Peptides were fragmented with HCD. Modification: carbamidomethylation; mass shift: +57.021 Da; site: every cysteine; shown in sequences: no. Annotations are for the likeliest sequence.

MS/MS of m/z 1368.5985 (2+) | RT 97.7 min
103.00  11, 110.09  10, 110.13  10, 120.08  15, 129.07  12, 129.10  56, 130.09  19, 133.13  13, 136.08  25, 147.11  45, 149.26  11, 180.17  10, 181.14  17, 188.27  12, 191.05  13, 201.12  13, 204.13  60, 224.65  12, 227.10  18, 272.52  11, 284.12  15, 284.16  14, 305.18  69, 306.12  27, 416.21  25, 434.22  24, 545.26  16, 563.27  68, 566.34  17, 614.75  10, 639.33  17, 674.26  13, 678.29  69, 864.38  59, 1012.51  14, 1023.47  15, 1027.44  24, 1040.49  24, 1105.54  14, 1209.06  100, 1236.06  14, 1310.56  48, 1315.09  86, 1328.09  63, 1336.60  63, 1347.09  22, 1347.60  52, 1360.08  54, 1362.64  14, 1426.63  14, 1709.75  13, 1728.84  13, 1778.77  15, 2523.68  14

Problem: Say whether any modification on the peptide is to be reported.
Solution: Yes. To report: carbamylation on the N-terminus and oxidation on M1.

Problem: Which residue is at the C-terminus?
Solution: That is lysine (K).

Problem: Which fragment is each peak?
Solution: 129.10: y1-H2O; 130.09: y1-NH3; 136.08: Y immonium; 147.11: y1; 191.05: b1; 204.13: y2; 227.10: internal EP; 284.12: internal EGP; 305.18: y3; 416.21: y4-H2O; 434.22: y4; 545.26: y5-H2O; 563.27: y5; 678.29: y6; 864.38: y7; 1023.47: b8-NH3; 1027.44: y8; 1040.49: b8; 1105.54: b9-CH4SO; 1209.06: y20(2+); 1310.56: y11; 1336.60: prec-CH4SO(2+); 1360.08: prec-NH3(2+); 1362.64: b11-CH4SO; 1426.63: b11; 1709.75: b14

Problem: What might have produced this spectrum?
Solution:
#1 [Carbamyl]-M[Oxidation]EPRAPWIEQEGPEYWDEETGK: 99%